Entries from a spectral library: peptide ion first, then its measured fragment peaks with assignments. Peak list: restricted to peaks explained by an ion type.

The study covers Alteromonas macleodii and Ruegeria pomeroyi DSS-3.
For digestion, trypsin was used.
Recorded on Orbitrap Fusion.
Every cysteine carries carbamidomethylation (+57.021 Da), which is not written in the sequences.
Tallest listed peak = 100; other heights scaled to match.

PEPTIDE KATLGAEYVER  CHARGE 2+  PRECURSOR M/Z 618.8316
```
158.092 = 6% <y1-NH3+>
175.119 = 36% <y1+>
182.129 = 6% <b2-H2O+>
183.112 = 19% <b2-NH3+>
187.144 = 13% <int(TL-CO)>
197.128 = 3% <int(TL-H2O)>
200.139 = 30% <b2+>
215.138 = 7% <int(TL)>
258.108 = 7% <int(GAE)>
284.159 = 4% <b3-NH3+>
301.186 = 6% <b3+>
386.275 = 8% <a4+>
414.271 = 6% <b4+>
566.288 = 14% <y4+>
609.824 = 15% <precursor-H2O++>
695.335 = 10% <y5+>
766.369 = 15% <y6+>
823.392 = 100% <y7+>
936.476 = 40% <y8+>
1019.505 = 8% <y9-H2O+>
1037.524 = 70% <y9+>
1090.559 = 3% <y10-H2O+>
1108.561 = 58% <y10+>
```
How sure: firm, 99%

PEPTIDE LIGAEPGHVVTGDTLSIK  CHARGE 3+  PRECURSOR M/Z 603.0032
```
171.113 = 4% <int(IG)>
173.128 = 4% <int(VT-CO)>
199.180 = 100% <a2+>
201.123 = 4% <int(VT)>
209.139 = 4% <int(HV-CO)>
227.175 = 19% <b2+>
237.135 = 5% <int(HV)>
242.150 = 4% <int(IGA)>
258.108 = 5% <int(GAE)>
260.196 = 8% <y2+>
284.160 = 7% <int(TLS-H2O)>
284.197 = 5% <b3+>
292.140 = 16% <int(PGH)>
302.172 = 3% <int(TLS)>
347.228 = 14% <y3+>
391.208 = 14% <int(PGHV)>
490.280 = 7% <int(PGHVV)>
561.361 = 10% <y5+>
585.329 = 10% <y11++>
653.362 = 3% <y13-H2O++>
662.366 = 37% <y13++>
717.881 = 6% <y14-H2O++>
733.408 = 9% <y7+>
782.403 = 5% <y16-NH3++>
790.917 = 27% <y16++>
834.455 = 18% <y8+>
847.458 = 4% <y17++>
933.524 = 30% <y9+>
1032.592 = 16% <y10+>
1226.674 = 3% <y12+>
1323.723 = 7% <y13+>
```
How sure: firm, 99%

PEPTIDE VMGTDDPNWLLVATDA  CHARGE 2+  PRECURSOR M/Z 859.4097
```
155.081 = 22% <int(AT-H2O)>
159.076 = 19% <int(GT)>
159.091 = 48% <Imm-W>
171.113 = 28% <int(VA)>
173.092 = 33% <int(AT)>
185.165 = 23% <int(LV-CO)>
187.071 = 35% <y2-H2O+>
189.086 = 25% <int(TD-CO)>
203.121 = 53% <a2+>
205.082 = 100% <y2+>
212.103 = 30% <int(PN)>
213.159 = 23% <int(LV)>
217.082 = 76% <int(TD)>
227.175 = 14% <int(LL)>
231.116 = 30% <b2+>
254.150 = 18% <int(VAT-H2O)>
272.161 = 15% <int(VAT)>
288.117 = 41% <y3-H2O+>
306.130 = 48% <y3+>
359.155 = 42% <y4-H2O+>
377.166 = 35% <y4+>
387.186 = 14% <int(VATD)>
389.131 = 13% <int(GTDD)>
398.184 = 43% <int(PNW)>
458.224 = 18% <y5-H2O+>
511.265 = 21% <int(PNWL)>
619.240 = 14% <b6+>
624.350 = 14% <int(PNWLL)>
723.417 = 14% <int(PNWLLV)>
830.331 = 32% <b8+>
1016.409 = 53% <b9+>
1112.473 = 23% <b10-NH3+>
1129.494 = 52% <b10+>
1242.581 = 31% <b11+>
```
How sure: firm, 99%

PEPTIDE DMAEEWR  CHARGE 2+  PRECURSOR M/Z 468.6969
```
158.092 = 8% <y1-NH3+>
159.091 = 9% <Imm-W>
173.092 = 5% <int(AE-CO)>
175.090 = 3% <int(MA-CO)>
175.119 = 23% <y1+>
201.086 = 9% <int(AE)>
203.085 = 1% <int(MA)>
219.079 = 85% <a2+>
229.064 = 4% <b2-H2O+>
247.074 = 27% <b2+>
259.090 = 1% <int(EE)>
318.111 = 4% <b3+>
330.128 = 4% <int(AEE)>
344.171 = 11% <y2-NH3+>
361.197 = 44% <y2+>
472.230 = 3% <y3-H2O+>
473.214 = 2% <y3-NH3+>
490.240 = 22% <y3+>
601.272 = 5% <y4-H2O+>
619.282 = 34% <y4+>
672.308 = 3% <y5-H2O+>
673.296 = 3% <y5-NH3+>
690.319 = 100% <y5+>
821.352 = 1% <y6+>
```
How sure: firm, 99%

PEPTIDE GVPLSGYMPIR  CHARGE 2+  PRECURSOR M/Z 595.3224
```
157.097 = 3% <b2+>
158.092 = 4% <y1-NH3+>
169.133 = 2% <int(VP-CO)>
175.119 = 16% <y1+>
183.149 = 64% <int(PL-CO)>
197.128 = 1% <int(VP)>
201.123 = 4% <int(LS)>
211.144 = 26% <int(PL)>
254.149 = 5% <b3+>
298.175 = 9% <int(PLS)>
308.123 = 3% <int(SGY)>
355.197 = 3% <int(PLSG)>
368.229 = 10% <y3-NH3+>
385.255 = 12% <y3+>
508.273 = 8% <y9-H2O++>
516.296 = 9% <y4+>
517.279 = 15% <y9++>
679.362 = 6% <y5+>
736.379 = 23% <y6+>
806.389 = 2% <y7-NH3+>
823.411 = 100% <y7+>
918.486 = 3% <y8-H2O+>
936.495 = 32% <y8+>
1033.548 = 17% <y9+>
```
How sure: firm, 99%

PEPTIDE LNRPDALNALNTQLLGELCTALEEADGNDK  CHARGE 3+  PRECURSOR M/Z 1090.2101
```
198.087 = 14% <int(NT-H2O)>
212.102 = 13% <int(TQ-H2O)>
216.098 = 18% <int(NT)>
228.134 = 20% <b2+>
230.113 = 22% <int(TQ)>
300.152 = 26% <int(DAL)>
344.157 = 21% <int(NTQ)>
358.175 = 16% <y3-H2O+>
384.233 = 19% <b3+>
433.205 = 33% <y4+>
483.261 = 24% <b9++>
511.249 = 22% <int(PDALN)>
548.230 = 33% <y5+>
596.316 = 23% <b5+>
619.268 = 28% <y6+>
647.344 = 19% <b12++>
711.390 = 23% <b13++>
748.307 = 73% <y7+>
767.917 = 54% <b14++>
768.418 = 64% <b14++ M+1>
877.350 = 23% <y8+>
965.504 = 25% <b9+>
990.426 = 30% <y9+>
1061.469 = 29% <y10+>
1078.589 = 66% <b10+>
1162.539 = 28% <y11+>
1322.541 = 69% <y12+>
1435.630 = 32% <y13+>
1436.634 = 34% <y13+ M+1>
1534.821 = 33% <b14+>
1621.676 = 100% <y15+>
1734.801 = 27% <y16+>
```
How sure: firm, 99%